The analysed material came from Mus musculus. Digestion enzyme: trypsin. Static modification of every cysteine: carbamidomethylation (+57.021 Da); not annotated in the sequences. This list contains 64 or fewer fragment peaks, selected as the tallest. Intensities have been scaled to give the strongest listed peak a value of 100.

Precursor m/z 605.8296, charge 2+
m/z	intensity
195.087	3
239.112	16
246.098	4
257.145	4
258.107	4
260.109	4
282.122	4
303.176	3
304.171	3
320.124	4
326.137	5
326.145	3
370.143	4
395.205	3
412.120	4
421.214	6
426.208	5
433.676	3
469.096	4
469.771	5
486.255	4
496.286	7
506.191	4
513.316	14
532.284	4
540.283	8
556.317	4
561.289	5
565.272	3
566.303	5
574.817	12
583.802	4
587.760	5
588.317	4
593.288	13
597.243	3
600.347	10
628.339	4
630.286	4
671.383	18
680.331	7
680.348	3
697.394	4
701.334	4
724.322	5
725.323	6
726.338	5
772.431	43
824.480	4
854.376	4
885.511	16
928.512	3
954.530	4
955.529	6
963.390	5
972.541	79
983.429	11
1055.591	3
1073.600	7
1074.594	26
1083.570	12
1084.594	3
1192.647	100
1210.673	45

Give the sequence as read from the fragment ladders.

Precursor m/z 605.8296, charge 2+, neutral mass 1209.645 Da.

y-ion series, C-terminus onward, starting at 19.018 (water plus a proton):
y? 513.316: +494.298 = residues left unassigned
y? 600.347: +87.031 = S
y? 671.383: +71.036 = A
y? 772.431: +101.048 = T
y? 885.511: +113.080 = L/I
y? 972.541: +87.030 = S
y? 1073.600: +101.059 = T
Between the last y ion and the whole peptide (MH+): 137.05 = H

The b ions, taken from the N-terminus, build up from a proton (1.007):
b2 239.112: +238.105 = a mass that would fit H + T
b3 326.145: +87.033 = S
b5 540.283: +214.138 = a mass that would fit L/I + T

Result: HTSLTAS[gap 494.298], incomplete where a mass is shown. Read L as L or I.

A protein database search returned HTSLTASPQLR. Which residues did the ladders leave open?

The gap of 494.298 is PQLR, calculated 494.297.
The peptide's calculated mass is 1209.647 Da.

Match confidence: confident, 99%
Annotated peaks: 972.541 is y9; 772.431 is y7; 671.383 is y6; 885.511 is y8; 239.112 is b2; 513.316 is y4; 600.347 is y5; 540.283 is b5; 1073.600 is y10; 496.286 is y4-NH3; 680.331 is b7-H2O; 955.529 is y9-NH3; 421.214 is b4-H2O; 954.530 is y9-H2O; 326.145 is b3; 1055.591 is y10-H2O